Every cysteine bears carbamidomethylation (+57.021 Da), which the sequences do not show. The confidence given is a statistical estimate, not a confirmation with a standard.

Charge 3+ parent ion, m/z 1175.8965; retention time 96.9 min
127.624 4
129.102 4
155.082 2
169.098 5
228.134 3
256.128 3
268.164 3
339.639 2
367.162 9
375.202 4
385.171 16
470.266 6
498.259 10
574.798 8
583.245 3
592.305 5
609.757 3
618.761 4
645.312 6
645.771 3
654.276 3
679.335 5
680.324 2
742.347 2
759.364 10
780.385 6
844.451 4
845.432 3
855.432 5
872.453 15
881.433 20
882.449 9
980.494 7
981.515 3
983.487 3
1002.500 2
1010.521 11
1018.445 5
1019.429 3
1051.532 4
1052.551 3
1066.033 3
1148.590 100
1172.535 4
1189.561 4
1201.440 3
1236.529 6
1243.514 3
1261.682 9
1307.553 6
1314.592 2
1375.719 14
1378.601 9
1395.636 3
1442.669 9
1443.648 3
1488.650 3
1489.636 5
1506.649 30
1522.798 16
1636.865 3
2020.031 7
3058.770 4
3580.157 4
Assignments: 592.305 y6; 679.335 y7; 780.385 y8; 881.433 y9; 980.494 y10; 1051.532 y11; 1148.590 y12; 574.798 y12²⁺; 1261.682 y13; 1375.719 y14; 1522.798 y15; 2020.031 y20; 1010.521 y20²⁺; 1018.445 b11; 583.245 b12²⁺; 1236.529 b13; 618.761 b13²⁺; 1307.553 b14; 654.276 b14²⁺; 1378.601 b15; 1506.649 b16; 1189.561 b24²⁺; 1066.033 y21-NH3²⁺; 609.757 b13-H2O²⁺; 645.771 b14-NH3²⁺; 1314.592 b15-CH4SO; 1488.650 b16-H2O; 1489.636 b16-NH3; 155.082 internal-PG; 169.098 internal-PA; 228.134 internal-LN; 256.128 internal-PGT; 268.164 internal-PAV; 375.202 internal-IFN; 385.171 internal-PGTE; 498.259 internal-PGTEI
Peptide call: KLNSSGGGDSDM(ox)AAAQPGTEIFNLPAVTTSGSVSSR
Match confidence: 0.90
Modifications: oxidation on M12; Precursor error: -0.4 ppm; Explained intensity: 73%; Backbone bonds with an ion: 16 of 35; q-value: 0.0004; Order not fixed by the main ion series: K1-D11, P17-I21, G31-R36

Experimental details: Digested with trypsin. Fragmentation method: HCD.